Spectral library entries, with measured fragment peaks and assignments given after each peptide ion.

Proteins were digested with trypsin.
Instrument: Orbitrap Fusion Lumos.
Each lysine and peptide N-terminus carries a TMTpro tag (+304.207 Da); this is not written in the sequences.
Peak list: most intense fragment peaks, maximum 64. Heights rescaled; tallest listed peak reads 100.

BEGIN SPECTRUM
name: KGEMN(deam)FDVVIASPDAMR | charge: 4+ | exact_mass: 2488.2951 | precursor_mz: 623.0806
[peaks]
226.82	100
716.37	74 b7^2+
600.81	44
705.41	38
592.32	28
451.32	21
522.36	21
585.33	19 b5^2+
765.91	17 b8^2+
462.29	15 b3^2+
747.34	13 y7
657.35	11
915.54	11
860.43	11 y8
527.81	10 b4^2+
676.30	10 y6
589.28	9 y5
295.14	9 y5^2+
677.42	9
547.34	8
374.20	8
745.19	8
1200.61	7
136.08	7
377.19	7 y3
1019.52	7
420.24	6
305.21	6 cleaved tag
552.28	6
183.15	6
659.42	6
1742.90	6
676.38	6
174.60	6
1133.13	5
1533.17	5
434.26	5
704.40	5
534.31	5
715.88	5
459.80	5
584.06	5
508.91	5
404.63	4
225.06	4
341.53	4
222.05	4
363.53	4
210.43	4
292.93	4
END SPECTRUM
Probability: 99%

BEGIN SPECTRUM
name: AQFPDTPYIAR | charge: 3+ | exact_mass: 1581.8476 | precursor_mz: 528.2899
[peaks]
504.31	100 b2
619.35	57 y5
376.25	47 b1
120.08	43 imm(F)
720.40	35 y6
932.48	31 y8
651.38	28 b3
835.43	20 y7
213.09	19 int(PD)
522.30	18 y4
393.28	17
623.38	17 a3
476.31	13 a2
676.38	10
310.18	10 y5^2+
314.13	10 int(PDT)
175.12	8 y1
261.12	8 int(PY)
359.24	8 y3
914.47	7 y8-18
817.42	7 y7-18
226.82	7
503.31	6
348.26	6 a1
233.13	6 int(PY-28)
305.21	5 cleaved tag
602.33	5 y5-17
863.46	5 b5
246.16	4 y2
374.21	4 int(PYI)
351.70	4 y6-18^2+
185.09	3 int(PD-28)
286.14	3
226.83	3
634.35	3 b3-17
457.74	2 y8-18^2+
342.21	2 y3-17
466.74	2 y8^2+
296.12	2 int(PDT-18)
606.35	2
229.13	2 y2-17
888.46	2
702.39	2 y6-18
445.24	2 int(PYIA)
252.66	2
574.25	1 int(PDTPY)
703.38	1 y6-17
532.29	1
1079.56	1 y9
791.41	1
897.44	1
417.25	1
END SPECTRUM
Probability: 99%

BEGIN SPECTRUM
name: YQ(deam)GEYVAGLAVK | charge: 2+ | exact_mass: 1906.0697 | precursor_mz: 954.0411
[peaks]
226.82	100
451.32	66 y1
1746.94	53
946.45	45 b5
1045.51	41 b6
783.38	41 b4
1116.55	35 b7
1173.57	32 b8
862.57	31 y6
468.28	30 b1
791.53	28 y5
550.39	26 y2
621.42	25 y3
1286.66	24 b9
597.32	23 b2
1456.76	17 b11
1357.70	17 b10
1750.95	17
1745.95	15
918.46	13 a5
961.64	12 y7
233.18	11
745.27	11
734.51	10 y4
1252.65	10
305.21	10 cleaved tag
232.18	10
230.17	9
755.39	8
440.28	8 a1
1310.76	7 y10
1124.69	7 y8
476.99	7
1439.80	7 y11
1258.65	6
1304.74	6
1155.79	6
369.31	6
211.21	6
1017.52	6 a6
1036.24	5
288.20	5
690.73	5
238.59	5
388.29	5
END SPECTRUM
Probability: 99%

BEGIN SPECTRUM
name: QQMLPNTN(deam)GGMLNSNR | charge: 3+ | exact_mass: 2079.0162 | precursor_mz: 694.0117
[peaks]
561.33	100 b2
692.37	89 b3
848.40	65 y8
805.45	42 b4
1275.57	36 y12
963.43	34 y9
433.27	32 b1
1064.48	22 y10
664.38	19 a3
212.10	18 int(PN)
603.32	13 y5
1178.52	12 y11
777.46	12 a4
281.17	12
490.23	11 y4
1258.55	11 y12-17
450.30	10
791.38	9 y7
313.15	9 int(PNT)
533.34	8 a2
1257.56	8 y12-18
225.65	7
376.19	7 y3
226.81	7
226.83	7
1161.49	6 y11-17
629.28	6 y12-18^2+
629.78	5 y12-17^2+
638.29	5 y12^2+
946.41	5 y9-17
831.38	5 y8-17
734.36	5 y6
560.33	5
305.21	4 cleaved tag
1160.51	4 y11-18
691.37	4
473.21	4 y4-17
451.32	4
945.42	4 y9-18
184.11	4 int(PN-28)
217.14	4
586.29	3 y5-17
267.17	3
917.43	3
580.76	3 y11-18^2+
1046.47	3 y10-18
175.12	3 y1
648.38	3
558.25	3
428.18	2 int(PNTN(deam))
405.28	2 a1
295.14	2 int(PNT-18)
216.10	2 int(NT)
432.27	2
230.17	2
410.17	2
1047.45	2 y10-17
346.69	2
532.74	1 y10^2+
1240.53	1
1074.46	1
1144.47	1
1189.48	1
830.39	1 y8-18
END SPECTRUM
Probability: 99%